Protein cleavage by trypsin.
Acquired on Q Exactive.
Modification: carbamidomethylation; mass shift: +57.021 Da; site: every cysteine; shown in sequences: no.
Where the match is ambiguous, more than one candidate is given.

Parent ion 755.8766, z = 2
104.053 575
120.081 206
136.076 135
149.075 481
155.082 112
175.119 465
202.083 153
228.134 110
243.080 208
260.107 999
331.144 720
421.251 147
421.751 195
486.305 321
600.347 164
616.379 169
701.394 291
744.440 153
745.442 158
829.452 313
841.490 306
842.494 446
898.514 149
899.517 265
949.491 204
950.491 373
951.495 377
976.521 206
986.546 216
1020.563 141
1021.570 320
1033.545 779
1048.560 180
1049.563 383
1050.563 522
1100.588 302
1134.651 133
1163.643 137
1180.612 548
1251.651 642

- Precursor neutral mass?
  Take the m/z, subtract 1.00728, multiply what remains by 2, and you get 1509.739 Da.

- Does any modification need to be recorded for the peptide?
  No, none to report.

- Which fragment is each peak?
  * 175.119 = y1 +R
* 486.305 = y4 +PLT
* 600.347 = y5 +N
* 701.394 = y6 +T
* 829.452 = y7 +Q
* 976.521 = y8 +F
* 1033.545 = y9 +G
* 1180.612 = y10 +F
* 1251.651 = y11 +A
* 260.107 = b2 +MQ
* 331.144 = b3 +A
* 243.080 = b2-NH3
* 104.053 = imm M
* 120.081 = imm F

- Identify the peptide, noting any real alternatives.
  MQAFGFQTNPLTR
Confidence in the match: very strong
Alternatives: none found

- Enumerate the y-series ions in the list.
  y1, y4, y5, y6, y7, y8, y9, y10 and y11.